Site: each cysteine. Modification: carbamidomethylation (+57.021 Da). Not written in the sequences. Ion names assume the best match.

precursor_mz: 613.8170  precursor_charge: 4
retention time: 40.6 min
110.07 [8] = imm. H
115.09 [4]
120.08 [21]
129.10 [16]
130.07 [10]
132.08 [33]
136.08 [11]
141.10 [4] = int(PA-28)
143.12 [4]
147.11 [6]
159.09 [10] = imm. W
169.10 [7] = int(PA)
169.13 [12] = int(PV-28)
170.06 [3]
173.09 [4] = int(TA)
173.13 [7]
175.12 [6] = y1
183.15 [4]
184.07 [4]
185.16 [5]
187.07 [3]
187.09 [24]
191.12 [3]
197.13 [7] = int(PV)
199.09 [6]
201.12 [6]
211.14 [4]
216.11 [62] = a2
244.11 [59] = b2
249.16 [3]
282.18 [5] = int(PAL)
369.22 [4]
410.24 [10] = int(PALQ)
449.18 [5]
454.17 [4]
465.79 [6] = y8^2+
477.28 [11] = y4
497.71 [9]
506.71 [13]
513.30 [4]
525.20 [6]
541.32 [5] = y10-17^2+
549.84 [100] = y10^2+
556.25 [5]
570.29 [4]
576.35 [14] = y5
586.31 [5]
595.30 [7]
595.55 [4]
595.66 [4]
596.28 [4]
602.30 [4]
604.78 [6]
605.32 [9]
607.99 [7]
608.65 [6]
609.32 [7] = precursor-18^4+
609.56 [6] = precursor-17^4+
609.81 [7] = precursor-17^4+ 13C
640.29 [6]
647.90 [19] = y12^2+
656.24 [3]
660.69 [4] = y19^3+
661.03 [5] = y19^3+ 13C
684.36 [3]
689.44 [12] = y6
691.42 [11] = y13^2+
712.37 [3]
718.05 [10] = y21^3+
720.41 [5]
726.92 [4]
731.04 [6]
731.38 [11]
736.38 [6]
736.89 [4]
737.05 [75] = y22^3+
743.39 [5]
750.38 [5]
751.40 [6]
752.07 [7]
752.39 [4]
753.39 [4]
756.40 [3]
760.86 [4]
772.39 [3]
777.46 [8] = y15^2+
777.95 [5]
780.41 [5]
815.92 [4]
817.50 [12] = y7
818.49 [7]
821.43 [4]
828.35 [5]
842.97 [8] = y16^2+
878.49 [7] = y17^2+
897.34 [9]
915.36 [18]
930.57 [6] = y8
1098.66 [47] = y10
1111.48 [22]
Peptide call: GWGGDSHAMTASPVPALQLVSSKR
P(correct): 0.99
PTMs: none | Precursor error: +2.5 ppm | Matched intensity: 55% | Bonds covered: 15 of 23

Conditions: Sample conditions: run type: standard. Precursors were fragmented using HCD. These are synthetic peptides, not a digest.